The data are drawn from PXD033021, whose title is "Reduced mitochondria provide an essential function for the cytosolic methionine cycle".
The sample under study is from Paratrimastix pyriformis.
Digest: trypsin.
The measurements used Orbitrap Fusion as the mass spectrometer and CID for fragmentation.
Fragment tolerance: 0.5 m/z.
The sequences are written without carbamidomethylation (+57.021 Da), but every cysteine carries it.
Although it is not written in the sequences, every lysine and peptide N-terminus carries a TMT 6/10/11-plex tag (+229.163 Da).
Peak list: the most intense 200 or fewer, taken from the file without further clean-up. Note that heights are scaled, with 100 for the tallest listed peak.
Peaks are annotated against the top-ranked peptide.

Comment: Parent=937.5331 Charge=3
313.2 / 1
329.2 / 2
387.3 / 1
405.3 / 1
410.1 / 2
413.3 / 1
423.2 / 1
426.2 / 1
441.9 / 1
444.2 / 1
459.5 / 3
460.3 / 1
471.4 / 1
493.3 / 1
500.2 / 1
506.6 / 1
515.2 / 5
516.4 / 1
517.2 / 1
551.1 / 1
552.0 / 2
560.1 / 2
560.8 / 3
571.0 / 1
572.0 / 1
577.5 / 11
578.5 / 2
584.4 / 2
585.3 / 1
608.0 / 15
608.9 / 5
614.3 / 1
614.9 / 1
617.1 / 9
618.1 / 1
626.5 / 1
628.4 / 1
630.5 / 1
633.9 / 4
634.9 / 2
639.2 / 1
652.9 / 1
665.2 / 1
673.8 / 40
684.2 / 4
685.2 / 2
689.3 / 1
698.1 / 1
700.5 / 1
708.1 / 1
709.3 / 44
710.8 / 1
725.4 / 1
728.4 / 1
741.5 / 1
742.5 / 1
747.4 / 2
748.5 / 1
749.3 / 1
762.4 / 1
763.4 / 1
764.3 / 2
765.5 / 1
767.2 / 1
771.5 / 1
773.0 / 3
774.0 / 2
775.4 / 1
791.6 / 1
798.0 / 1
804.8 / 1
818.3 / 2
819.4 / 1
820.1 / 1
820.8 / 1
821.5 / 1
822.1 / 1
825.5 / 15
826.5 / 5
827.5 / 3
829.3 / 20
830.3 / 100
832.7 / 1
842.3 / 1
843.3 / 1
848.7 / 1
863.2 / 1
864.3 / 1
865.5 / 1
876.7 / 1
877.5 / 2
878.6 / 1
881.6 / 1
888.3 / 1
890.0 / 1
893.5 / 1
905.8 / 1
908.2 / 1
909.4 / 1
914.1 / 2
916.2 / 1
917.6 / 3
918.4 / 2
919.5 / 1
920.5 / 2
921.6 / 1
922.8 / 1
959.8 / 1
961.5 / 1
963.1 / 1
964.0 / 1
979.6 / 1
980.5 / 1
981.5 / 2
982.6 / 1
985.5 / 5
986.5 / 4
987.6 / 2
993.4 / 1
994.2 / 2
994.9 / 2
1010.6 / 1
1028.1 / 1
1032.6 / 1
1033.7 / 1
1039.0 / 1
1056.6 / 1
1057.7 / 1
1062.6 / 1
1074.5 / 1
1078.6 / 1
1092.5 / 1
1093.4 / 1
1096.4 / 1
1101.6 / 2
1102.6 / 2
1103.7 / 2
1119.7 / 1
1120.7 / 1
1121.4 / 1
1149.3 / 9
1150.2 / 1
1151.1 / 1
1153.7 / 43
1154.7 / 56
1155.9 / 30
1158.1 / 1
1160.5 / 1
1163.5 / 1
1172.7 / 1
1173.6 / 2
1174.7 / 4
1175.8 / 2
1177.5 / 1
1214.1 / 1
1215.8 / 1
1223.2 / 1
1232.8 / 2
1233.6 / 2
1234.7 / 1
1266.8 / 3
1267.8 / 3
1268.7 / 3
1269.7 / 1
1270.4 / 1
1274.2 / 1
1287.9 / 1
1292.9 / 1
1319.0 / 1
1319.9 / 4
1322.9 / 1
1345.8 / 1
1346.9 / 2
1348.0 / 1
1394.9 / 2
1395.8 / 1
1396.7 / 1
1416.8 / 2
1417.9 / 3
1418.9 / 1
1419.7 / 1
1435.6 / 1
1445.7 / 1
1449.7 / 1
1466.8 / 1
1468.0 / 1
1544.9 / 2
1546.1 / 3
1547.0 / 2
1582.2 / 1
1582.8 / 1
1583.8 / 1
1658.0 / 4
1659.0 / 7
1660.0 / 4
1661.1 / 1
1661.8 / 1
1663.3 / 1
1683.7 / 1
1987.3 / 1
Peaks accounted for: 515.2 y4, 825.5 y7 +PNV, 985.5 y8 +C, 1153.7 y10 +PA, 577.5 y10²⁺, 1266.8 y11 +L, 633.9 y11²⁺, 818.3 b5, 917.6 b6 +V, 617.1 b9²⁺ +DSL, 673.8 b10²⁺ +L, 1416.8 b11 +A, 709.3 b11²⁺, 1544.9 b12 +Q, 773.0 b12²⁺, 1658.0 b13 +L, 829.3 b13²⁺, 1101.6 b8-H2O, 608.0 b9-H2O²⁺, 516.4 y4 isotope, 819.4 b5 isotope, 826.5 y7 isotope, 1102.6 b8-H2O isotope
Peptide: LQIYAVDSLLAQLPACPNVQLVR (99%)
Molecular formula: C124[13C]4H213N32[15N]O35S
Theoretical neutral mass: 2809.5727 Da
Protein: RING-type domain-containing protein (PAPYR_6404, A0ABQ8UFE7)